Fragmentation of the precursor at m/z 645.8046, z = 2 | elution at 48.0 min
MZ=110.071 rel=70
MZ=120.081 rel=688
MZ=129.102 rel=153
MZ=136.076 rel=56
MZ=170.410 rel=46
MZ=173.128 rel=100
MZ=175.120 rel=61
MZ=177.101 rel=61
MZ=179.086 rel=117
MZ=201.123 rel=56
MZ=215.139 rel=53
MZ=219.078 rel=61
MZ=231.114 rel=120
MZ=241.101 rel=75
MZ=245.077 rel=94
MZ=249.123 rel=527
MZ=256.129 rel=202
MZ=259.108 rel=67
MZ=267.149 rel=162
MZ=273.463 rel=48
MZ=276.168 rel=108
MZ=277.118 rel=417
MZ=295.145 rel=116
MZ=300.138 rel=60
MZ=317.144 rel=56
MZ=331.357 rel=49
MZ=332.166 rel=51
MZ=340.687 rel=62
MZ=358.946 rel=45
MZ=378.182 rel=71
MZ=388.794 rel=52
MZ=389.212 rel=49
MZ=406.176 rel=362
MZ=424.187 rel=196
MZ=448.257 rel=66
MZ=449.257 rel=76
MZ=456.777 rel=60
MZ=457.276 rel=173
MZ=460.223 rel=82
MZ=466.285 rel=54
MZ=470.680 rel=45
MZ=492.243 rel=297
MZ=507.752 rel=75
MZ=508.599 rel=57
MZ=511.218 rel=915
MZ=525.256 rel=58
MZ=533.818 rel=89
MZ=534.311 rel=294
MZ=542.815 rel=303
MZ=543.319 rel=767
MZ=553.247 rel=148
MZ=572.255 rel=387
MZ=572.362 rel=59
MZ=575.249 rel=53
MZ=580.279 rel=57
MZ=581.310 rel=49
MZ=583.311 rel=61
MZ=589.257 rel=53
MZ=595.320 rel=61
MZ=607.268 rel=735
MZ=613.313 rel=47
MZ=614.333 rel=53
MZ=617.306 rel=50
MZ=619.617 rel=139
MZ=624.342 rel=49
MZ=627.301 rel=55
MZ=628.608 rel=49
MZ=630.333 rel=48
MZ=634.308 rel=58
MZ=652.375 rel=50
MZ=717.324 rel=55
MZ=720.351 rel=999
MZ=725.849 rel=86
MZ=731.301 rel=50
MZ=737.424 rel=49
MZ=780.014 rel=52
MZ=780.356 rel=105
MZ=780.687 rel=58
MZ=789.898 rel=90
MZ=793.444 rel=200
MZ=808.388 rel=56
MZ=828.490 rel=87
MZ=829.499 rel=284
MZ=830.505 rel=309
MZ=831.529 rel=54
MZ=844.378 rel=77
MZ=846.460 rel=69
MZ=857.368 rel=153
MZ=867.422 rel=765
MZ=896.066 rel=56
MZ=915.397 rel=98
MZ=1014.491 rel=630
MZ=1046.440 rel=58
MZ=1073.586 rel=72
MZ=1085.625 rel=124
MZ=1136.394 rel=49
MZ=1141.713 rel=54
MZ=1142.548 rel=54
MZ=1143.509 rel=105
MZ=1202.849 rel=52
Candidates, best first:
1. EFFFLDSETR	very high
Elemental formula: C60H83N13O19; Calculated monoisotopic mass: 1289.5928 Da; Intensity explained: 42%; Cleavages seen: 7 of 9; Neutral mass: 1289.595 Da; Residues whose order the peaks leave open: E1-F2, S7-E8
Peaks accounted for: y1 = 175.12 | y2 = 276.17 | y4 = 492.24 | y5 = 607.27 | y6 = 720.35 | y7 = 867.42 | y8 = 1014.49 | y8++ = 507.75 | b2 = 277.12 | b3 = 424.19 | y5-H2O = 589.26 | b2-H2O = 259.11 | b3-H2O = 406.18 | b4-H2O = 553.25 | a2 = 249.12 | internal-FF-CO = 267.15 | internal-FF = 295.15 | immonium F = 120.08

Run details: Experimental condition: run type: standard. Ion dissociation was performed by HCD. The peptides are synthetic standards.